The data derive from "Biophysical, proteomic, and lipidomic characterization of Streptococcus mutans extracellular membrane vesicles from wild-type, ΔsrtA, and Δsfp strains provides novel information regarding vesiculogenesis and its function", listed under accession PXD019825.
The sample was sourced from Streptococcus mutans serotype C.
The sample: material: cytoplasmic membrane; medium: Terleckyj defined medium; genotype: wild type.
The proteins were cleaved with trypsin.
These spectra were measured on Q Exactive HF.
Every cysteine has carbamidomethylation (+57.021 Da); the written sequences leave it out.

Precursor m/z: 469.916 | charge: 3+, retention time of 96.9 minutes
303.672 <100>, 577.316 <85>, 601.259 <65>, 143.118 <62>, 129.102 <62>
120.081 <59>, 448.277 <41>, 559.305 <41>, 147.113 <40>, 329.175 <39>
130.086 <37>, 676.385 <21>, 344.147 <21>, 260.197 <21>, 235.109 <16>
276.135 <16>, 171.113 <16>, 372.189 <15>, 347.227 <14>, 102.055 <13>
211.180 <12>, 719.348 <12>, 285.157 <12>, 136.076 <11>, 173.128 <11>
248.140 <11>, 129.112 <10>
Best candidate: QFLDDIVETSLK
Confidence in the match: high
Runners-up: none
Mods: none
Formula: C63H102N14O22
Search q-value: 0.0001
Source protein: Phosphate import ATP-binding protein PstB 2 (pstB2, Q8DU23)
Protein positions: 134-145
Observed mass: 1406.726 Da
Annotation: {"y1 +K": 147.113, "y2 +L": 260.197, "y3 +S": 347.227, "y4 +T": 448.277, "y5 +E": 577.316, "y6 +V": 676.385, "b2 +QF": 276.135, "y1-H2O": 129.102, "y1-NH3": 130.086, "y5-H2O": 559.305, "b3-NH3": 372.189, "b5-H2O": 601.259, "a2": 248.140, "int LDD": 344.147, "imm E": 102.055, "imm F": 120.081}